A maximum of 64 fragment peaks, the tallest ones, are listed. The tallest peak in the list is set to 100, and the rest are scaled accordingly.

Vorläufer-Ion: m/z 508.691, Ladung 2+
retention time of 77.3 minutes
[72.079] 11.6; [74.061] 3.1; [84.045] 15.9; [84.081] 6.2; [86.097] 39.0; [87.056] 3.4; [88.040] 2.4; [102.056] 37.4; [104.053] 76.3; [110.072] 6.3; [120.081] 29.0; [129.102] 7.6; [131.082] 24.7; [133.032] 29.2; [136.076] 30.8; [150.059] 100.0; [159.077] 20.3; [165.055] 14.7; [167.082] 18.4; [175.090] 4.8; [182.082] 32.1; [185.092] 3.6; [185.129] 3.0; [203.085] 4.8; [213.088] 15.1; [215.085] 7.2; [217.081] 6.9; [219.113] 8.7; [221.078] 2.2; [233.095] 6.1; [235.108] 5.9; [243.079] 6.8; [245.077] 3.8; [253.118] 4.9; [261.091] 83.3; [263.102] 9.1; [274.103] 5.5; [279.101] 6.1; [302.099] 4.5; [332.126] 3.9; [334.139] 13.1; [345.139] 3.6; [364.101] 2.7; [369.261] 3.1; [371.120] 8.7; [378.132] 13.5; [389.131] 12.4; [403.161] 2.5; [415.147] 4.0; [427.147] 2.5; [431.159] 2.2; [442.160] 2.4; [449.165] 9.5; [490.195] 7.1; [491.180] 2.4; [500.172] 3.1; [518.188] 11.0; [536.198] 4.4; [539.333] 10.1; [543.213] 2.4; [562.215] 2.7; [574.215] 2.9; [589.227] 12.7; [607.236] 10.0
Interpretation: SADDFAMEM
P(correct): 99%
Runners-up: none close
Elemental formula: C41H61N9O17S2; Backbone bonds with an ion: 7 of 8; Protein: Integrator complex subunit 12 (INTS12, Q96CB8); Residues: 150-158; Species: Homo sapiens; Precursor neutral mass: 1015.367 Da; Residues whose order the peaks leave open: S1-A2
Fragment assignments:
150.059 y1 +M
279.101 y2 +E
159.077 b2 +SA
274.103 b3 +D
389.131 b4 +D
536.198 b5 +F
607.236 b6 +A
261.091 y2-H2O
371.120 b4-H2O
518.188 b5-H2O
589.227 b6-H2O
131.082 a2
500.172 parent-NH3(2+)
175.090 AM-CO internal
203.085 AM internal
219.113 FA internal
235.108 DF-CO internal
263.102 DF internal
302.099 ADD internal
332.126 AME internal
334.139 DFA internal
378.132 DDF internal
449.165 ADDF internal
84.045 imm(E-H2O)
88.040 imm(D)
102.056 imm(E)
104.053 imm(M)
120.081 imm(F)

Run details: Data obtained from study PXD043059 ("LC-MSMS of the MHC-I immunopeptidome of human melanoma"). Sampled organism(s): Homo sapiens. Conditions of this sample: extract: MHC class I immunoprecipitated peptides. Proteolytic digestion was not part of the sample preparation. Instrument: orbitrap.